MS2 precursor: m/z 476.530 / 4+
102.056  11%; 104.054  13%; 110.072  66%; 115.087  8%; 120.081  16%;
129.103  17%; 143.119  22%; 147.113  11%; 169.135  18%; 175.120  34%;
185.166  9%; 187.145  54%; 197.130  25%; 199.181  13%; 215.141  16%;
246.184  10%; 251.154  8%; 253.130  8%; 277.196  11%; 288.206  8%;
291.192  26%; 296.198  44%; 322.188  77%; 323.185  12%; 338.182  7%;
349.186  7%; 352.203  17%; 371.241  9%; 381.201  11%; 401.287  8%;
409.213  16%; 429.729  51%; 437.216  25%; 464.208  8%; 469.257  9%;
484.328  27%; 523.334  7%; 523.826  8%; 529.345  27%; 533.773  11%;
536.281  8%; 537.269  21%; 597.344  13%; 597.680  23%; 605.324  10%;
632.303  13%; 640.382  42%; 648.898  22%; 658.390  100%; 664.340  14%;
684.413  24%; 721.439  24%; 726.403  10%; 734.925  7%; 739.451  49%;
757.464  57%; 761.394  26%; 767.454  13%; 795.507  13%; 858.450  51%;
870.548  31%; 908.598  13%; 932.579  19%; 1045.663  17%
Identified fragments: y1 175.120; y2 322.188; y3 437.216; y4 536.281; y6 664.340; y7 761.394; y7^2 381.201; y8 858.450; y8^2 429.729; y11^2 605.324; y16^3 597.344; b2 215.141; b3 371.241; b4 484.328; b5^2 291.192; b7 795.507; b8 908.598; b9 1045.663; b9^2 523.334; b12^2 648.898; b13^2 684.413; b2-H2O 197.130; b12-NH3^2 640.382; a2 187.145; internal-PPGAVD 537.269; H immonium 110.072; F immonium 120.081; y16^3 isotope 597.680
Best match: ITRLPLTLHPPGAVDFR
Conf.: 0.99
Could also be: none in contention
PTMs: none
Share of listed intensity explained: 53%
Bonds covered: 16 of 16
Neutral mass: 1902.091 Da

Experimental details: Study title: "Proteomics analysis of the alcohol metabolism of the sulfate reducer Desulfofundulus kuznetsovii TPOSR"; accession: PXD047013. The material is from Desulfofundulus sp. TPOSR. Recorded for this sample: strain: TPOSR (DSM 110707); genome: GCF_011393055.1; material: cells; treatment: lactate (20 mM) as electron donor; time: mid-exponential phase. Digestion of the proteins employed trypsin. Fragmentation was carried out by HCD, with Orbitrap Exploris 480 as the instrument.